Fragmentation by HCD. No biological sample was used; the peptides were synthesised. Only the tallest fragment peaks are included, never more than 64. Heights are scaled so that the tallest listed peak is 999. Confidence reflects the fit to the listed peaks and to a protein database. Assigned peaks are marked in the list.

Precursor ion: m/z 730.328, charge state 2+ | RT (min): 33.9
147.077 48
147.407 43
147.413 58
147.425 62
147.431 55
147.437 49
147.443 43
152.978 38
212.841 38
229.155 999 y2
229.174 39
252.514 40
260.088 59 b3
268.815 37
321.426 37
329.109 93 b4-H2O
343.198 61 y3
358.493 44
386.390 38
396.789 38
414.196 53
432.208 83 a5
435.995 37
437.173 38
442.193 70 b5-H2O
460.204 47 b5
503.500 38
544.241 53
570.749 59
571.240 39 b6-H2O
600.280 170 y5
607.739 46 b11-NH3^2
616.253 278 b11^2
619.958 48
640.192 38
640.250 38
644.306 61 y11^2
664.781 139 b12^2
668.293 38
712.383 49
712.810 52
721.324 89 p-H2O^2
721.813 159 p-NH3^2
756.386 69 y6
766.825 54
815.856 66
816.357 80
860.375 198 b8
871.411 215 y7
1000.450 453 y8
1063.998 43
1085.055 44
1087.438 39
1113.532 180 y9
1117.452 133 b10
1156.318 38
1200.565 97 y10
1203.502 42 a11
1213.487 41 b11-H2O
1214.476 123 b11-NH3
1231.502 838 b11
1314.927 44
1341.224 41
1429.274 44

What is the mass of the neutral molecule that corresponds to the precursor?
The value is 1458.641 Da, the product of (m/z − 1.00728) and 2.

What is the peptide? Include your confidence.
DGSSLEDRPC[Carbamidomethyl]NPL (99%)

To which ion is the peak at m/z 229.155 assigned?
Peak at m/z 229.155, assigned y2: the last 2 residues (PL), charge 1+.